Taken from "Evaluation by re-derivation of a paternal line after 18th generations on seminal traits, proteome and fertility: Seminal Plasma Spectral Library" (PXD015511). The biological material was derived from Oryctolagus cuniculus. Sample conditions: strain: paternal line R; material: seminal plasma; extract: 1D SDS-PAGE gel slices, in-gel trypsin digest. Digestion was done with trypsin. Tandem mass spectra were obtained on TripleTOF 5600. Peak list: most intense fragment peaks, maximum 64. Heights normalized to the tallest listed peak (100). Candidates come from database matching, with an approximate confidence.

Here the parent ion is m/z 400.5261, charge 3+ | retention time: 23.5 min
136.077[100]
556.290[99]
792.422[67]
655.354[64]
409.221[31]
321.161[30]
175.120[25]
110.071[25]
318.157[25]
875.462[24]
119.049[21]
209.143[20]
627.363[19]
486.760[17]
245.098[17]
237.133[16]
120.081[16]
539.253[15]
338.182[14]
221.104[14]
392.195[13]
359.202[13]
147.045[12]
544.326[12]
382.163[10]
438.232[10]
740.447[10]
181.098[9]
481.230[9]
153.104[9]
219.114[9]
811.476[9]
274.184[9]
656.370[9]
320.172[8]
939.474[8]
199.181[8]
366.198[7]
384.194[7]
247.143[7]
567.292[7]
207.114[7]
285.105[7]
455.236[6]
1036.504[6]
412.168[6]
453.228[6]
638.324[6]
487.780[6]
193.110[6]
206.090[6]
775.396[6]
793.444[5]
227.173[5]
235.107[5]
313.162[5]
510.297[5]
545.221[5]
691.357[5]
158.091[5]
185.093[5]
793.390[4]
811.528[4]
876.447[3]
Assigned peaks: [(175.120, "y1 +R"), (338.182, "y2 +Y"), (409.221, "y3 +A"), (556.290, "y4 +F"), (655.354, "y5 +V"), (792.422, "y6 +H"), (1036.504, "y8 +PM[+15.9949]"), (545.221, "b4"), (158.091, "y1-NH3"), (320.172, "y2-H2O"), (321.161, "y2-NH3"), (392.195, "y3-NH3"), (539.253, "y4-NH3"), (638.324, "y5-NH3"), (775.396, "y6-NH3"), (207.114, "internal-AY-CO"), (219.114, "internal-FA"), (235.107, "internal-AY"), (237.133, "internal-HV"), (245.098, "internal-PM[+15.9949]"), (247.143, "internal-VF"), (110.071, "imm(H)"), (120.081, "imm(F)"), (136.077, "imm(Y)")]
Candidates, best first:
1. YPM[+15.9949]HVFAYR: 0.99
Mods: oxidation on M3
Calculated monoisotopic mass: 1198.5594 Da
Matched intensity: 61%
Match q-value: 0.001
Protein: Peptidylglycine alpha-amidating monooxygenase (PAM, G1SFR5)
Species: Oryctolagus cuniculus